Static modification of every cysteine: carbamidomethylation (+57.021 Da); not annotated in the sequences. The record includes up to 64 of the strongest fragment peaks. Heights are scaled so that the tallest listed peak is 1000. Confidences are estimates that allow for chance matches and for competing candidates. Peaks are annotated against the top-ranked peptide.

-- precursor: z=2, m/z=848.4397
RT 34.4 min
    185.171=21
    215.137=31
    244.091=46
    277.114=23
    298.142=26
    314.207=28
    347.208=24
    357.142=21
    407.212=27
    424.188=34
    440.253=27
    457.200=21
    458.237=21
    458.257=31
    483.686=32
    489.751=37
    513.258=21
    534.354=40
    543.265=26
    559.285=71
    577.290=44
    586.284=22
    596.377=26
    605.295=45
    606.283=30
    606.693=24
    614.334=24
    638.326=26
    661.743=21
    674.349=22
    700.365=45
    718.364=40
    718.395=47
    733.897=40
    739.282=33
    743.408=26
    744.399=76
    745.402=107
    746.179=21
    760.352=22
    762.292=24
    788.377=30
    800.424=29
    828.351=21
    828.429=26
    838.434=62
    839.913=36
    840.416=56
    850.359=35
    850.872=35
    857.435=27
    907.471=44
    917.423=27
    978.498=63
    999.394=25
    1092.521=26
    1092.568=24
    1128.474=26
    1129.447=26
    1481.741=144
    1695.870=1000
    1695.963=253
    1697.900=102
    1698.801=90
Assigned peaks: 347.208 -> y3 +ATR | 559.285 -> y5 +PD | 744.399 -> y7 +GK | 907.471 -> y8 +Y | 978.498 -> y9 +A | 489.751 -> y9²⁺ | 1481.741 -> y13 | 215.137 -> b2 +TL | 605.295 -> b5 +FEN | 718.364 -> b6 +I | 700.365 -> b6-H2O | 839.913 -> prec-NH3²⁺ | 1695.870 -> prec | 840.416 -> prec-NH3²⁺ iso1
Putative IDs: {"TLFENIAYGKPDATR": "99%"}
Formula: C76H118N20O24
Calculated monoisotopic mass: 1694.8628 Da
Intensity explained: 48%
Bonds covered: 7 of 14
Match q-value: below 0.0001
Protein match: Multidrug resistance ABC transporter, ATP-binding and permease components (CCNA_03533, A0A0H3CF72)
Protein positions: 447-461
Measured neutral mass: 1694.865 Da
Order taken from the database: T1-L2, F3-N5, G9-K10, P11-D12, A13-R15

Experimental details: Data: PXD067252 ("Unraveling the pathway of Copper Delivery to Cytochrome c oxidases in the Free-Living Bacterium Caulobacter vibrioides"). Species sampled: Caulobacter vibrioides NA1000. enzyme=trypsin. Measured on timsTOF Pro.